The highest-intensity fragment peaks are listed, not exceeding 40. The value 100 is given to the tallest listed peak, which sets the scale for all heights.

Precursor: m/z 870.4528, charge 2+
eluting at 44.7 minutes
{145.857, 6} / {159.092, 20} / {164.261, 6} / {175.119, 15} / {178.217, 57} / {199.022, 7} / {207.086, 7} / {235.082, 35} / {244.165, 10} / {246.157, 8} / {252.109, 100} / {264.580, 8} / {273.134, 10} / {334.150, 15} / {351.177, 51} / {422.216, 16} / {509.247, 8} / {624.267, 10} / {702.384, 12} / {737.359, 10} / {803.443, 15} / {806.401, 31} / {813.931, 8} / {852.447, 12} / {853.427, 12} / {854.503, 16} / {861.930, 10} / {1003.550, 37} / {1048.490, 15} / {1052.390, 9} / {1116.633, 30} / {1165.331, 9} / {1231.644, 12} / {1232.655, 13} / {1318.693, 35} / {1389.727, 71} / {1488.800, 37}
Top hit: NHVASDISLTGGSVVQR
Estimated probability: 99%
Alternative assignments: -
Formula: C72H122N24O26; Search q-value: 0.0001
Fragment annotation: 175.119 y1 | 235.082 b2-17 | 252.109 b2 | 334.150 b3-17 | 351.177 b3 | 422.216 b4 | 509.247 b5 | 624.267 b6 | 702.384 y7 | 737.359 b7 | 803.443 y8 | 861.930 precursor-17(2+) | 1003.550 y10 | 1116.633 y11 | 1231.644 y12 | 1232.655 y12 M+1 | 1318.693 y13 | 1389.727 y14 | 1488.800 y15

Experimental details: Species: Homo sapiens. RPE pellets freeze/thawed, differential centrifugation to organelle-enriched fraction; surfactant cocktail extraction, precipitation, on-pellet tryptic digestion; nano-LC (65 cm C18, 180 min) Orbitrap Fusion Lumos DDA, HCD, 240k MS1 (IonStar label-free). Protease: trypsin. The mass spectrometer used for acquisition was Orbitrap Fusion Lumos.